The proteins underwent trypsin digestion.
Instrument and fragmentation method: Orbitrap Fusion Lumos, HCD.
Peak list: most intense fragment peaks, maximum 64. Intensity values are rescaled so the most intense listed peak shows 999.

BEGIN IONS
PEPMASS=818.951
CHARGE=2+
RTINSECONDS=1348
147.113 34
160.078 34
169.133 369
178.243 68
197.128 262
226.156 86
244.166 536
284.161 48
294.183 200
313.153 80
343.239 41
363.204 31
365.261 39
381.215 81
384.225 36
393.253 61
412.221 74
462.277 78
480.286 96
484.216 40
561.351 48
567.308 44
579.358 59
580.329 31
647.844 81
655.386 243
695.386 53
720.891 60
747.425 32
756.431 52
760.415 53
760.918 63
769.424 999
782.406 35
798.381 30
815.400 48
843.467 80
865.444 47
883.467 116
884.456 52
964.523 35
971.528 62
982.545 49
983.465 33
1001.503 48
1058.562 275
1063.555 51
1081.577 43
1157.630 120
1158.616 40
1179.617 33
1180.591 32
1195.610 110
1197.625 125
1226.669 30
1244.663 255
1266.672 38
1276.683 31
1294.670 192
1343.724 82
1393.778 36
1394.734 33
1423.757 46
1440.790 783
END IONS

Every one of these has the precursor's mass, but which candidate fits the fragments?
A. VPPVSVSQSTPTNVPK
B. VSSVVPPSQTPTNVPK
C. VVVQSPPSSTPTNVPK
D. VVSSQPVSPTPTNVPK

Answer A: VPPVSVSQSTPTNVPK.

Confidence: confident
Fragment ions: 147.11 is y1, 244.17 is y2, 343.24 is y3, 655.39 is y6, 756.43 is y7, 843.47 is y8, 971.53 is y9, 1058.56 is y10, 1157.63 is y11, 1244.66 is y12, 1343.72 is y13, 1440.79 is y14, 720.89 is y14^2, 769.42 is y15^2, 197.13 is b2, 294.18 is b3, 393.25 is b4, 480.29 is b5, 579.36 is b6, 982.55 is b10, 1294.67 is b13, 226.16 is y2-H2O, 1226.67 is y12-H2O, 1423.76 is y14-NH3, 760.42 is y15-H2O^2, 760.92 is y15-NH3^2, 462.28 is b5-H2O, 561.35 is b6-H2O, 964.52 is b10-H2O, 1276.68 is b13-H2O, 169.13 is a2, 365.26 is a4, 284.16 is int. PVS, 313.15 is int. PTN, 381.22 is int. PPVS, 412.22 is int. PTNV